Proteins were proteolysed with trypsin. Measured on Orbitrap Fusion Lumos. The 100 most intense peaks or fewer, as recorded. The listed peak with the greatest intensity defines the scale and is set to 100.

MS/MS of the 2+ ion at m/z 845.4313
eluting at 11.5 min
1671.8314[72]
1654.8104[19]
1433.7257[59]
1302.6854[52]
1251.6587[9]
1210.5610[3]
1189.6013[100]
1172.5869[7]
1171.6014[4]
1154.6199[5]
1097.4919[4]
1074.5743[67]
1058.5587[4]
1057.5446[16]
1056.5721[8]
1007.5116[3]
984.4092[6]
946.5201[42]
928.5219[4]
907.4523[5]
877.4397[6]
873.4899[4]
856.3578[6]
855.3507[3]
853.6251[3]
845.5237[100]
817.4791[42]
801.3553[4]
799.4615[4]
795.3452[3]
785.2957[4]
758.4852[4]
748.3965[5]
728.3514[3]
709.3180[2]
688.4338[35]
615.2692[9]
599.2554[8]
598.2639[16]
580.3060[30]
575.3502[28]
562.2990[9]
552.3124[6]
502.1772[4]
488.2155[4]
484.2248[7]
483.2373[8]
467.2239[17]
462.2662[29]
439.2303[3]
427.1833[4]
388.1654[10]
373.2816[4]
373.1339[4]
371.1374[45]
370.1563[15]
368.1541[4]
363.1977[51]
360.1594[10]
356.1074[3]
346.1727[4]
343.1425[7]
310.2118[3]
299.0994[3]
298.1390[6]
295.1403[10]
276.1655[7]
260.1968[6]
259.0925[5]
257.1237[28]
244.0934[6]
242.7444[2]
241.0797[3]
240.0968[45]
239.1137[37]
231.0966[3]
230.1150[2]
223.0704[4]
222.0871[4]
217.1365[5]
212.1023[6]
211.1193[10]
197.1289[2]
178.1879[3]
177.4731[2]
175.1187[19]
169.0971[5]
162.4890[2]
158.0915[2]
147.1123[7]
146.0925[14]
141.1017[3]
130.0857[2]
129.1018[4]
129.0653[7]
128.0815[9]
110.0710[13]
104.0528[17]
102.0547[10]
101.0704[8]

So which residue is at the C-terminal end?
Arginine (R)

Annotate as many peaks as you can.
175.1187 -> y1 +R, 276.1655 -> y2 +T, 363.1977 -> y3 +S, 462.2662 -> y4 +V, 575.3502 -> y5 +L, 688.4338 -> y6 +L, 817.4791 -> y7 +E, 946.5201 -> y8 +E, 1074.5743 -> y9 +Q, 1189.6013 -> y10 +D, 1302.6854 -> y11 +L, 1433.7257 -> y12 +M, 257.1237 -> b2 +QQ, 388.1654 -> b3 +M, 158.0915 -> y1-NH3, 346.1727 -> y3-NH3, 799.4615 -> y7-H2O, 1056.5721 -> y9-H2O, 1057.5446 -> y9-NH3, 1171.6014 -> y10-H2O, 1172.5869 -> y10-NH3, 239.1137 -> b2-H2O, 240.0968 -> b2-NH3, 370.1563 -> b3-H2O, 371.1374 -> b3-NH3, 483.2373 -> b4-H2O, 484.2248 -> b4-NH3, 598.2639 -> b5-H2O, 984.4092 -> b8-H2O, 1097.4919 -> b9-H2O, 101.0704 -> a1, 231.0966 -> int(EE-CO), 241.0797 -> int(EE-H2O), 244.0934 -> int(DQ), 259.0925 -> int(EE), 360.1594 -> int(MLD), 373.1339 -> int(DQE), 488.2155 -> int(QMLD), 502.1772 -> int(DQEE), 102.0547 -> Imm-E, 104.0528 -> Imm-M

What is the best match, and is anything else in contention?
QQMLDQEELLVSTR
Posterior probability: 99%
Other contenders: none close

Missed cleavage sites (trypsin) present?
No missed sites.

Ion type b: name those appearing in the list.
b2 and b3.

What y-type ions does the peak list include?
y1, y2, y3, y4, y5, y6, y7, y8, y9, y10, y11 and y12.